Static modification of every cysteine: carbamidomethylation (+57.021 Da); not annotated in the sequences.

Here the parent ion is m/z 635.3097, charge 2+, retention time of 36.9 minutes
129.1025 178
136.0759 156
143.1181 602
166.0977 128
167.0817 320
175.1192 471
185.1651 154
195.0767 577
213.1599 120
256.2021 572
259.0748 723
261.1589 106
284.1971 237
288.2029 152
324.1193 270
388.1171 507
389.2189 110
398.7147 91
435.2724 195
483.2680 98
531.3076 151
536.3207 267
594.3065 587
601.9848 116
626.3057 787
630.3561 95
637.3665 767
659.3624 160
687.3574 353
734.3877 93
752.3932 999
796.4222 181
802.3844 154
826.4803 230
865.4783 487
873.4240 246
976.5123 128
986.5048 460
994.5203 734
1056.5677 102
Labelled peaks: 175.12 [y1] | 288.20 [y2] | 435.27 [y3] | 536.32 [y4] | 637.37 [y5] | 752.39 [y6] | 865.48 [y7] | 994.52 [y8] | 734.39 [y6-H2O] | 976.51 [y8-H2O] | 259.07 [b2-NH3] | 388.12 [b3-NH3] | 626.31 [prec-H2O^2] | 261.16 [int FL]
Candidates:
* QM[Oxidation]ELDTTFLR	99%
Elemental formula: C54H88N14O19S
Monoisotopic mass: 1268.6071 Da
Precursor error: -1.8 ppm
Matched intensity: 50%
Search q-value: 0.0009
Organism: Homo sapiens
Observed mass: 1268.605 Da

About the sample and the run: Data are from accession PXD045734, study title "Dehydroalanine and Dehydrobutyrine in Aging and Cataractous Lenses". Organism: Homo sapiens. Experimental condition: material: lens fiber cells; extract: urea-insoluble fraction. The proteins had been digested by trypsin. These are HCD spectra acquired on Q Exactive.